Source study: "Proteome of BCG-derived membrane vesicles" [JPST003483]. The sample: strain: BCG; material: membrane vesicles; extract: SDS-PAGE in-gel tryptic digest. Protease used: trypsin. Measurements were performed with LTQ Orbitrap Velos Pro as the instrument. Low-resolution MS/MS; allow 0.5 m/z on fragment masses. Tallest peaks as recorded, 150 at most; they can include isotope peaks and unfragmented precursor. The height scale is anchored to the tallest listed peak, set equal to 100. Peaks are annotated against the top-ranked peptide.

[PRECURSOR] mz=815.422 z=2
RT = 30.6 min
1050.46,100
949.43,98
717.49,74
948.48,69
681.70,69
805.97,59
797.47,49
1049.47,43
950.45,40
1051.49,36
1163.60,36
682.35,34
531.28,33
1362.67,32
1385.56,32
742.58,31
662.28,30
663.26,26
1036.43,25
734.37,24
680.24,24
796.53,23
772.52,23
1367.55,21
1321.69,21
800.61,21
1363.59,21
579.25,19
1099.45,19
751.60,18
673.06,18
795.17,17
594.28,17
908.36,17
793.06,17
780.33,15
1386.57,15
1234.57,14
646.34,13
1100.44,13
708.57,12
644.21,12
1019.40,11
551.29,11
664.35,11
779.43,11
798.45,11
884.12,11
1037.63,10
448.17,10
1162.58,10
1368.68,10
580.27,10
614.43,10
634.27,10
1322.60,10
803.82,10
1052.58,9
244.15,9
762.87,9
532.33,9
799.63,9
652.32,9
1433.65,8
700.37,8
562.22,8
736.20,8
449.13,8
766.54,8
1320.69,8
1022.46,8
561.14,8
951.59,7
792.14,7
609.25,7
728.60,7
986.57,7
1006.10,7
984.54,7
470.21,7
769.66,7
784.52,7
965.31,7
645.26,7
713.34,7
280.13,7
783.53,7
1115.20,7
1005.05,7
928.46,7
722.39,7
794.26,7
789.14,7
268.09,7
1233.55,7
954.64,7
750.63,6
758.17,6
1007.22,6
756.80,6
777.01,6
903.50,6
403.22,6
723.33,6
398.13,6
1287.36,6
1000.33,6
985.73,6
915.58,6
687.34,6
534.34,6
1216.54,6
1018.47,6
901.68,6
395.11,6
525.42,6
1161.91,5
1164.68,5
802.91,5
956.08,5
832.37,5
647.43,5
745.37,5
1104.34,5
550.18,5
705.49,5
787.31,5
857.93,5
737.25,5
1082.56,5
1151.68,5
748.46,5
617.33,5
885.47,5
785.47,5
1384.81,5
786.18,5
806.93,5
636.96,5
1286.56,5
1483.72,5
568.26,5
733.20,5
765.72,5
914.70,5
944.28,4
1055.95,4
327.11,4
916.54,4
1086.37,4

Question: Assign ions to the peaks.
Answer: 717.49 = y12²⁺, 681.70 = y11²⁺, 805.97 = precursor-H2O²⁺, 531.28 = y4, 1362.67 = y11, 742.58 = b13²⁺, 1036.43 = y8, 1363.59 = y11 M+1, 1099.45 = b10, 594.28 = b6, 908.36 = y7, 646.34 = y5, 1100.44 = b10 M+1, 1019.40 = y8-NH3, 244.15 = y2-H2O, 532.33 = y4 M+1, 1433.65 = y12, 984.54 = b9, 722.39 = b7, 268.09 = b3, 1018.47 = y8-H2O, 647.43 = y5 M+1, 745.37 = y6, 1151.68 = y9, 885.47 = b8, 1483.72 = b13

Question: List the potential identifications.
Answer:
1) PVAPNDQYVDLRDK 99%

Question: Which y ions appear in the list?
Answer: y4, y5, y6, y7, y8, y9, y11 and y12.

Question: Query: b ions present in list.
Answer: b3, b6, b7, b8, b9, b10 and b13.

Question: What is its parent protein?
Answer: Glutamine synthetase (glnA1, P9WN39), residues 188 to 201.